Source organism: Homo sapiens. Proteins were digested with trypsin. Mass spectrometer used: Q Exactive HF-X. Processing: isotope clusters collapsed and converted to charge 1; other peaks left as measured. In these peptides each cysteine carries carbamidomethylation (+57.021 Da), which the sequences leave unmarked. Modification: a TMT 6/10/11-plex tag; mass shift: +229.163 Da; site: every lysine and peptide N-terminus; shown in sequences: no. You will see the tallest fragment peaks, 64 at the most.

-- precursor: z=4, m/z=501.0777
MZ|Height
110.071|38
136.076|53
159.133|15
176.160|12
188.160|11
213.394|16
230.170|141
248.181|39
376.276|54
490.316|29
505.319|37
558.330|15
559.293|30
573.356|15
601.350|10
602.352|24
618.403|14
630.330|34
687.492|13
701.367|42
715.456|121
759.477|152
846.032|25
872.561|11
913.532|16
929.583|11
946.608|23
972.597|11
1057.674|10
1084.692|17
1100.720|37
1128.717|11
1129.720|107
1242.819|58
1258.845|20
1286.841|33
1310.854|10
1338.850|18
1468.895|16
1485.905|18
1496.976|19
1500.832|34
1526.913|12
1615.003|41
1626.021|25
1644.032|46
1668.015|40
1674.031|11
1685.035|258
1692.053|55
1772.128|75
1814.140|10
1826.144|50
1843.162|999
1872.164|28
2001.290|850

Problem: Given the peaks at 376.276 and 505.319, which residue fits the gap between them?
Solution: The residue mass of glutamate (E) is 129.043, which matches the gap of 129.043.

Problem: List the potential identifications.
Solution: GKDIGKPIEK (almost certain, 99%)

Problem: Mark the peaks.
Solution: 2001.29 is prec, 759.48 is b3, 230.17 is whole tag, 715.46 is y4, 1242.82 is y7, 376.28 is y1, 505.32 is y2, 1286.84 is b6, 1626.02 is b9, 1258.85 is a6, 1496.98 is b8, 618.40 is y3, 929.58 is b5, 872.56 is b4